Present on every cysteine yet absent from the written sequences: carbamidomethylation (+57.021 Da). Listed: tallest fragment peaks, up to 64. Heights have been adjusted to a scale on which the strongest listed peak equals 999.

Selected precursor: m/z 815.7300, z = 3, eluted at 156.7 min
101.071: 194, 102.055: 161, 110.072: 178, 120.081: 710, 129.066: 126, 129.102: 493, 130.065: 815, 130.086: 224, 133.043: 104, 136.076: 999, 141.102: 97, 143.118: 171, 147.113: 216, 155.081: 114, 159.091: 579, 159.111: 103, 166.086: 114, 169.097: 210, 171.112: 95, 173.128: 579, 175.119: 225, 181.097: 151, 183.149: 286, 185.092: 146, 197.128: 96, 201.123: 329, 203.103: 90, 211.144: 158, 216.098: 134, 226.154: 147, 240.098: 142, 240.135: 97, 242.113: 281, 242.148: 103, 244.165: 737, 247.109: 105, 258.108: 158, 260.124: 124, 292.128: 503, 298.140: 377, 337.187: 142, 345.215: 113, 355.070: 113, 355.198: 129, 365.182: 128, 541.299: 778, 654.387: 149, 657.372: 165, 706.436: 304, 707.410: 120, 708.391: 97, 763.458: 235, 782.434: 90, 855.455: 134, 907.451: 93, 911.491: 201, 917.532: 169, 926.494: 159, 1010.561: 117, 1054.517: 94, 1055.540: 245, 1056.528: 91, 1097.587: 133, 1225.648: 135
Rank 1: TVYQYQYTNWSVEQLPAEPK isolated at M+1 (prob. 0.75); none of these (prob. 0.25)
Measured neutral mass: 2444.168 Da (M+1 peak)
Annotation: 101.071 [imm Q], 102.055 [imm E], 129.102 [y1-H2O], 130.086 [y1-NH3], 136.076 [imm Y], 147.113 [y1], 159.091 [imm W], 173.128 [a2], 201.123 [b2], 226.154 [y2-H2O], 244.165 [y2], 298.140 [internal PAE], 355.198 [y3-H2O], 541.299 [y5], 654.387 [y6], 782.434 [y7], 911.491 [y8], 1010.561 [y9], 1097.587 [y10]

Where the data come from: The biological source of the sample is Homo sapiens. Enzyme used for proteolysis: trypsin. Fragmentation technique: HCD.